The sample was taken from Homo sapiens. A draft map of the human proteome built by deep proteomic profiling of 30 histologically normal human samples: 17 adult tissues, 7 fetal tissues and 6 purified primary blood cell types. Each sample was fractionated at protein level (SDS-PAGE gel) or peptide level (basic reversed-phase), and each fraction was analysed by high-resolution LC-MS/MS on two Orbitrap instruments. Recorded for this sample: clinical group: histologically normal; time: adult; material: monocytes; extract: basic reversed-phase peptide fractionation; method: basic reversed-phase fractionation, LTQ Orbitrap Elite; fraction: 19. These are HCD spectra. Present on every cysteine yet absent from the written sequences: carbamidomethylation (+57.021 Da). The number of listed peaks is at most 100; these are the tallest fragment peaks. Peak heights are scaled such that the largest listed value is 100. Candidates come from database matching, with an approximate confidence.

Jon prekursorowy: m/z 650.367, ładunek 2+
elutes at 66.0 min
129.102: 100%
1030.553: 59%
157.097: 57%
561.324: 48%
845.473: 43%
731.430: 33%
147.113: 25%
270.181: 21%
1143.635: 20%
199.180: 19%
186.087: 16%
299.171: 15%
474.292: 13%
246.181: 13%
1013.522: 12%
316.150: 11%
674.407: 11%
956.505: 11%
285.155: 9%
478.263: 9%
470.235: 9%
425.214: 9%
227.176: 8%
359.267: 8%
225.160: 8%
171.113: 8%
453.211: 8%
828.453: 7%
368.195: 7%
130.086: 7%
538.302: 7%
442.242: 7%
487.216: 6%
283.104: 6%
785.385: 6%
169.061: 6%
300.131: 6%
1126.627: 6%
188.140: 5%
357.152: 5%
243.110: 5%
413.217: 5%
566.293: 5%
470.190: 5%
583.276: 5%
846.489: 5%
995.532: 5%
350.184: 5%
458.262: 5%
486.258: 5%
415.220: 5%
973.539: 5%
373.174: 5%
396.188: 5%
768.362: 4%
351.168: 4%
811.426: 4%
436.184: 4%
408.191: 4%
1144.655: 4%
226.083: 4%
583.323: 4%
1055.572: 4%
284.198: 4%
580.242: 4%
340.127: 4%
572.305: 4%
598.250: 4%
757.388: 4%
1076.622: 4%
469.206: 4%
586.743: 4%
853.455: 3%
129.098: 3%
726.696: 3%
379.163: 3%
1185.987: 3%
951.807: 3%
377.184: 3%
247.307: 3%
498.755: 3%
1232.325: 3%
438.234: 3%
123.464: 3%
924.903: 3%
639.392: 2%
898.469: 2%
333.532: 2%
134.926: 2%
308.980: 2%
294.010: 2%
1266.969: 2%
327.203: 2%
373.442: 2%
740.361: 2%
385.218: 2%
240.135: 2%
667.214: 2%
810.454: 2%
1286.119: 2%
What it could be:
1) [Carbamyl]-ILGQNGISDLVK (confidence 99%)
PTMs: carbamylation on the N-terminus
Formula: C56H98N16O19
Matched intensity: 67%
Backbone bonds with an ion: 11 of 11
Protein match: L-lactate dehydrogenase A chain (LDHA, P00338)
Residues: 294-305
Neutral mass: 1298.719 Da
Residues whose order the peaks leave open: none
Identified fragments: 129.102 [a1], 1030.553 [y10], 157.097 [b1], 561.324 [y5], 845.473 [y8], 731.430 [y7], 147.113 [y1], 270.181 [b2], 1143.635 [y11], 186.087 [GQ internal], 299.171 [LGQ internal], 474.292 [y4], 246.181 [y2], 1013.522 [y10-NH3], 316.150 [ISD internal], 674.407 [y6], 956.505 [y9-NH3], 285.155 [NGI internal], 478.263 [y9-H2O++], 359.267 [y3], 171.113 [LG internal], 828.453 [y8-NH3], 130.086 [y1-NH3], 300.131 [GQN internal], 357.152 [GQNG internal], 243.110 [QN internal], 413.217 [LGQN internal], 415.220 [SDLV internal], 973.539 [y9], 373.174 [GISD internal], 438.234 [b4-NH3], 327.203 [b3]